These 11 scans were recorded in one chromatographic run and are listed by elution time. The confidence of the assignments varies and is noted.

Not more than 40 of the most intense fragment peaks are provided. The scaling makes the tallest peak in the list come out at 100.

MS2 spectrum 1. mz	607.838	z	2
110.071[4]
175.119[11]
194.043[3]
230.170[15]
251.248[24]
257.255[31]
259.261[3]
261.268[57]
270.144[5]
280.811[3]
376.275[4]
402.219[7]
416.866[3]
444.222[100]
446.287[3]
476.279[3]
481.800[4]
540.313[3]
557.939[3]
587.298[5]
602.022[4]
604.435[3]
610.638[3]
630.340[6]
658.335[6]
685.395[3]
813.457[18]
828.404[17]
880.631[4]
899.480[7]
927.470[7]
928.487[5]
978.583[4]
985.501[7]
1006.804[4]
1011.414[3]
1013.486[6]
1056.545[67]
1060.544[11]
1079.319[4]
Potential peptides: unidentified

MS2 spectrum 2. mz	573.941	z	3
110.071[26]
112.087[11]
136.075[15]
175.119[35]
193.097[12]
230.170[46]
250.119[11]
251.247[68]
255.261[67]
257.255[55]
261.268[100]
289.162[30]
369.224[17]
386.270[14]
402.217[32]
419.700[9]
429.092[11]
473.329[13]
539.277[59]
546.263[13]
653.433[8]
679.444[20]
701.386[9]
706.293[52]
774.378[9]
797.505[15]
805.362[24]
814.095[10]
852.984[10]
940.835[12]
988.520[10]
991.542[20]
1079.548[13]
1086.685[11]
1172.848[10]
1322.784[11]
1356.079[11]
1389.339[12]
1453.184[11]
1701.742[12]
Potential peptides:
1. (+229.16)-GDHVNYVC(+57.02)AADNR, probability 0.98
Chemical formula: C68[13C]4H111N22[15N]O24S
From protein: RING-type domain-containing protein (MGAL_10B019817, A0A8B6FJH6)
Taxon: Mytilus galloprovincialis
Peak assignments:
m/z 110.071: imm. H
m/z 112.087: imm. R-NH3
m/z 136.075: imm. Y
m/z 175.119: y1
m/z 230.170: intact tag
m/z 289.162: y2
m/z 402.217: b2
m/z 539.277: b3
m/z 546.263: y5
m/z 706.293: y6
m/z 805.362: y7

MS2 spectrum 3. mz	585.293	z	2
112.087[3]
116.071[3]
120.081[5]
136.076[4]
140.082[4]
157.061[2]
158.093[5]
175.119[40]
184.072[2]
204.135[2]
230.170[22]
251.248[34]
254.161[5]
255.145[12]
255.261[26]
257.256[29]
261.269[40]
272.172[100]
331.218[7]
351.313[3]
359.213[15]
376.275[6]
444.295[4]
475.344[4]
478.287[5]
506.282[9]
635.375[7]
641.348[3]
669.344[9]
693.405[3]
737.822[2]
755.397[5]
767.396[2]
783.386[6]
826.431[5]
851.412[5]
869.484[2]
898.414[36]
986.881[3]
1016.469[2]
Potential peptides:
1. (+229.16)-EFYNDPR, probability 0.90
Chemical formula: C50[13C]4H77N12[15N]O16
From protein: Uncharacterized protein (MGAL_10B000006, A0A8B6EA83)
Taxon: Mytilus galloprovincialis
Peak assignments:
m/z 112.087: imm. R-NH3
m/z 120.081: imm. F
m/z 136.076: imm. Y
m/z 158.093: y1-NH3
m/z 175.119: y1
m/z 230.170: intact tag
m/z 254.161: y2-H2O
m/z 255.145: y2-NH3
m/z 272.172: y2
m/z 331.218: a1
m/z 359.213: b1
m/z 478.287: a2
m/z 506.282: b2
m/z 641.348: a3
m/z 669.344: b3
m/z 755.397: a4
m/z 783.386: b4
m/z 898.414: b5

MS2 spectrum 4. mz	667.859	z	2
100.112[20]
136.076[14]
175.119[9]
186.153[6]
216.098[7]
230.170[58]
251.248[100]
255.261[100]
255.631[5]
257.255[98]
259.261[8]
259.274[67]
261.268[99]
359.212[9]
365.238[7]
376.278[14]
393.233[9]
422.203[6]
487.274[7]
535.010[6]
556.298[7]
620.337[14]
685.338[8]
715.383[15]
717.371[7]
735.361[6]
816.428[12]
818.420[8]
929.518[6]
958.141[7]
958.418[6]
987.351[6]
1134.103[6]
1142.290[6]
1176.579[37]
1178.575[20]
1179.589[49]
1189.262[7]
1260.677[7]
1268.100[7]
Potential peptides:
1. (+229.16)-EQLDTISGSR, probability 0.90
Chemical formula: C52[13C]4H96N15[15N]O21
From protein: Coiled-coil domain-containing protein 169 (MGAL_10B003924, A0A8B6GUV7)
Taxon: Mytilus galloprovincialis
Peak assignments:
m/z 175.119: y1
m/z 230.170: intact tag
m/z 359.212: b1
m/z 487.274: b2
m/z 620.337: y6
m/z 715.383: b4
m/z 735.361: y7
m/z 816.428: b5
m/z 929.518: b6

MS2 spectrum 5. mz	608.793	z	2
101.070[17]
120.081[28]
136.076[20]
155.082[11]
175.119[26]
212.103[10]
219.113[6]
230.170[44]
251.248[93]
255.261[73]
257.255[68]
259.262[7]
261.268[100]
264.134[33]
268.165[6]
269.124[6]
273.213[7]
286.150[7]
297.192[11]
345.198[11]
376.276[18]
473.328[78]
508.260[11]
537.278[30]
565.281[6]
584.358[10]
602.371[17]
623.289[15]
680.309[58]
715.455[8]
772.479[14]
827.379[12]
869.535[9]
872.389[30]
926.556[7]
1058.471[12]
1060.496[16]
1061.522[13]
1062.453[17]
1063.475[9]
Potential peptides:
1. (+229.16)-DYGDFSQR, probability 0.85
Chemical formula: C50[13C]4H78N13[15N]O18
From protein: Uncharacterized protein (MGAL_10B061738, A0A8B6E7X8)
Taxon: Mytilus galloprovincialis
Peak assignments:
m/z 101.070: imm. Q
m/z 120.081: imm. F
m/z 136.076: imm. Y
m/z 175.119: y1
m/z 230.170: intact tag
m/z 286.150: y2-NH3
m/z 345.198: b1
m/z 508.260: b2
m/z 537.278: y4
m/z 565.281: b3
m/z 680.309: b4
m/z 827.379: b5
m/z 872.389: y7

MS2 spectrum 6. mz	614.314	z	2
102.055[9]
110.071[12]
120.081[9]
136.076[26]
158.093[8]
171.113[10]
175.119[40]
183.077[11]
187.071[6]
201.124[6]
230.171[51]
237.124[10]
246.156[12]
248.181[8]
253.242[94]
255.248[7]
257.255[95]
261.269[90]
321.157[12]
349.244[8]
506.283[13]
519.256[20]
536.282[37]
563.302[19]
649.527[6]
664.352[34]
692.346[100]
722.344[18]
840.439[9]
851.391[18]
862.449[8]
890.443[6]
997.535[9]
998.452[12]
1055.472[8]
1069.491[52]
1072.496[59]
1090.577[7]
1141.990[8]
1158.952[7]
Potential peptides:
1. (+229.16)-FEGEPTYR, probability 0.95
Chemical formula: C53[13C]4H83N12[15N]O17
From protein: Uncharacterized protein (MGAL_10B032242, A0A8B6H2U4)
Taxon: Mytilus galloprovincialis
Peak assignments:
m/z 102.055: imm. E
m/z 120.081: imm. F
m/z 136.076: imm. Y
m/z 158.093: y1-NH3
m/z 175.119: y1
m/z 230.171: intact tag
m/z 321.157: y2-NH3
m/z 349.244: a1
m/z 506.283: b2
m/z 519.256: y4-NH3
m/z 536.282: y4
m/z 563.302: b3
m/z 664.352: a4
m/z 692.346: b4
m/z 722.344: y6
m/z 851.391: y7
m/z 862.449: a6
m/z 890.443: b6

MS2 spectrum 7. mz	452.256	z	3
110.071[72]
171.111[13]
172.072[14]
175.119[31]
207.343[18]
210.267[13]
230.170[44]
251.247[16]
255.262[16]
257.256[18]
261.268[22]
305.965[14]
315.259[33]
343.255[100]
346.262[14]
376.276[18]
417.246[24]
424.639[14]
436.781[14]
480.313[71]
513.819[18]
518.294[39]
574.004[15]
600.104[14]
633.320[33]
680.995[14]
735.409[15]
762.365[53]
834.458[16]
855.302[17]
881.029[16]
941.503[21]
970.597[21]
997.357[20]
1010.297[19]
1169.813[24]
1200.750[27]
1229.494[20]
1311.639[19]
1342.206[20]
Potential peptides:
1. (+229.16)-LHLEDTIER, probability 0.98
Chemical formula: C56[13C]4H100N15[15N]O19
From protein: Uncharacterized protein (MGAL_10B026562, A0A8B6C874)
Taxon: Mytilus galloprovincialis
Peak assignments:
m/z 110.071: imm. H
m/z 175.119: y1
m/z 230.170: intact tag
m/z 315.259: a1
m/z 343.255: b1
m/z 417.246: y3
m/z 480.313: b2
m/z 518.294: y4
m/z 633.320: y5
m/z 762.365: y6

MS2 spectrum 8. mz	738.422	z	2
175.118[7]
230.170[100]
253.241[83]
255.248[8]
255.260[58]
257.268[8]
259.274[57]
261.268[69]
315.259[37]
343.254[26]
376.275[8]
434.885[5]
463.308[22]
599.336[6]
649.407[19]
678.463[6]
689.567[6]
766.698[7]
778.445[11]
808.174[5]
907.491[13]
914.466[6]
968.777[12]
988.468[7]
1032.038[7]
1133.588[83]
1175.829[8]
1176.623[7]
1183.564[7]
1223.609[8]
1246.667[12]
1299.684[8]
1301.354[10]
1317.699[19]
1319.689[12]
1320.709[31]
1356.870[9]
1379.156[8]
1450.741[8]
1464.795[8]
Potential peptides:
1. (+229.16)-LPEEESVSK(+229.16), probability 0.95
Chemical formula: C59[13C]8H112N12[15N]2O22
From protein: SHC-transforming protein 1 (MGAL_10B042764, A0A8B6H488)
Taxon: Mytilus galloprovincialis
Peak assignments:
m/z 230.170: intact tag
m/z 315.259: a1
m/z 343.254: b1
m/z 376.275: y1
m/z 463.308: y2
m/z 649.407: y4
m/z 778.445: y5
m/z 907.491: y6
m/z 914.466: b6
m/z 1133.588: y8

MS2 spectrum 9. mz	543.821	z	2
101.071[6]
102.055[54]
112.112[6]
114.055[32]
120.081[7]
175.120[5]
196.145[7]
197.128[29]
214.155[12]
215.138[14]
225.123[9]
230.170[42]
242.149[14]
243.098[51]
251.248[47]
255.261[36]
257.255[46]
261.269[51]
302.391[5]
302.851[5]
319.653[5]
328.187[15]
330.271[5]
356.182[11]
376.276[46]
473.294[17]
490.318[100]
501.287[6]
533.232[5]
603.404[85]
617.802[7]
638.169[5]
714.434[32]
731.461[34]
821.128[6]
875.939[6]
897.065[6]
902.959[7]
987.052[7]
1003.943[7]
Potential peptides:
1. (+42.01)-AEIQINK(+229.16), probability 0.95
Chemical formula: C45[13C]4H84N11[15N]O15
From protein: Receptor-interacting serine/threonine-protein kinase 5 (MGAL_10B022199, A0A8B6D3Z5)
Taxon: Mytilus galloprovincialis
Peak assignments:
m/z 101.071: imm. Q
m/z 102.055: imm. E
m/z 114.055: b1
m/z 214.155: internal IQ-CO
m/z 230.170: intact tag
m/z 242.149: internal IQ
m/z 243.098: b2
m/z 328.187: a3
m/z 356.182: b3
m/z 376.276: y1
m/z 473.294: y2-NH3
m/z 490.318: y2
m/z 603.404: y3
m/z 714.434: y4-NH3
m/z 731.461: y4

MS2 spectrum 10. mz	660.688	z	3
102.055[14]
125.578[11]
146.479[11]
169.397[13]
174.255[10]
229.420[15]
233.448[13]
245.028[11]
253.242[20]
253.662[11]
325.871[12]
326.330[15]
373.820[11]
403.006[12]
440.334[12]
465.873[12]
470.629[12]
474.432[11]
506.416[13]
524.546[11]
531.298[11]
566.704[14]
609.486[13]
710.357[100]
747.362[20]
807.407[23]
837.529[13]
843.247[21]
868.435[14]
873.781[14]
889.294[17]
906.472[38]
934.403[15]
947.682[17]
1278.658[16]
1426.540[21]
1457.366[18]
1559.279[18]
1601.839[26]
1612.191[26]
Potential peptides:
1. (+229.16)-YTSEPVITITEDLNR, probability 0.55
Peak assignments:
m/z 102.055: imm. E
m/z 710.357: b4
m/z 747.362: y6
m/z 807.407: b5
m/z 906.472: b6

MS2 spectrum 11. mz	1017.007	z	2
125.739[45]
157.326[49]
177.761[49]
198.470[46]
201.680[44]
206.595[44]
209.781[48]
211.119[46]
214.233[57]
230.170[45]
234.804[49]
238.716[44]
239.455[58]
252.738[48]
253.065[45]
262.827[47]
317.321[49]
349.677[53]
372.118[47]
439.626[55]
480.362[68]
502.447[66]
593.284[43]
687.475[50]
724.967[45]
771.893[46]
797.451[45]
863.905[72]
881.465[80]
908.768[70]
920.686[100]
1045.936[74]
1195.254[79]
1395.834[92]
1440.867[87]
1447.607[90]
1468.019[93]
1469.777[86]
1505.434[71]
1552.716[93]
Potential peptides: none found

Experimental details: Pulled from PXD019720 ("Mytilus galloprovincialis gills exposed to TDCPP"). Biological source: Mytilus galloprovincialis. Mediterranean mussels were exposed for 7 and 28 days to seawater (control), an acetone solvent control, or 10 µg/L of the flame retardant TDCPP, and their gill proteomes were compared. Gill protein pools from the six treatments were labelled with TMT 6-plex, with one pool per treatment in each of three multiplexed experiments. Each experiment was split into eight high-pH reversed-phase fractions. Cleavage enzyme: trypsin. Spectra were acquired on LTQ Orbitrap Elite.